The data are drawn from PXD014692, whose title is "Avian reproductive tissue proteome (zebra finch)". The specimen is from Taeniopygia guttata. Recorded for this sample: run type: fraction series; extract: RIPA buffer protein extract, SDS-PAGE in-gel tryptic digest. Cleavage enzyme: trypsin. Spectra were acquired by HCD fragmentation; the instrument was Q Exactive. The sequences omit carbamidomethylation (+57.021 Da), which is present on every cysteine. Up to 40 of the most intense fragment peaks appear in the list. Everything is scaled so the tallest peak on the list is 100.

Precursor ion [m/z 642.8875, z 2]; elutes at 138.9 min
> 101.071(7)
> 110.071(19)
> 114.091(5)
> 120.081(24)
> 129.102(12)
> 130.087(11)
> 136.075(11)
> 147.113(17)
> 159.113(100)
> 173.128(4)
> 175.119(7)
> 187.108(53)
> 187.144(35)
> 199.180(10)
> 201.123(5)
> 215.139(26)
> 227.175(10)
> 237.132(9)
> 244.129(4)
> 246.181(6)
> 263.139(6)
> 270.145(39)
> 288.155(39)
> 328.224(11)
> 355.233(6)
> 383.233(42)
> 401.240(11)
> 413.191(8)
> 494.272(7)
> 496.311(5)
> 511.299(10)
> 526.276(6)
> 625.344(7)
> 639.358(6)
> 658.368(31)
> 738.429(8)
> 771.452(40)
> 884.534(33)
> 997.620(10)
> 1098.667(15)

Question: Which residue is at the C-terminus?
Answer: Lysine, K.

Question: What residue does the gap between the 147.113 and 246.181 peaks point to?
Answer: It works out to 99.068, which fits valine (V) (residue mass 99.068).

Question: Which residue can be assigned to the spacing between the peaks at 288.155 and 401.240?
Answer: Here the gap is 113.085, a match for leucine or isoleucine (L/I) with its residue mass of 113.084.

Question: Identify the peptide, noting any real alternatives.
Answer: SVTLLLFQHVK
Certainty: firm
Close rivals: none close

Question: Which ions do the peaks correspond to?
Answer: immonium Q = 101.071 | immonium H = 110.071 | immonium F = 120.081 | y(1)-H2O = 129.102 | y(1)-NH3 = 130.087 | y(1) = 147.113 | a(2) = 159.113 | internal VT-CO = 173.128 | b(2) = 187.108 | internal TL-CO = 187.144 | internal LL-CO = 199.180 | internal VT = 201.123 | internal TL = 215.139 | internal LL = 227.175 | y(2) = 246.181 | b(3)-H2O = 270.145 | b(3) = 288.155 | internal TLL = 328.224 | b(4) = 401.240 | internal FQH = 413.191 | y(4)-NH3 = 494.272 | b(5)-H2O = 496.311 | y(4) = 511.299 | internal LFQH = 526.276 | y(5) = 658.368 | y(6) = 771.452 | y(7) = 884.534 | y(8) = 997.620 | y(9) = 1098.667

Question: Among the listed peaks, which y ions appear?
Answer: y1, y2, y4, y5, y6, y7, y8 and y9.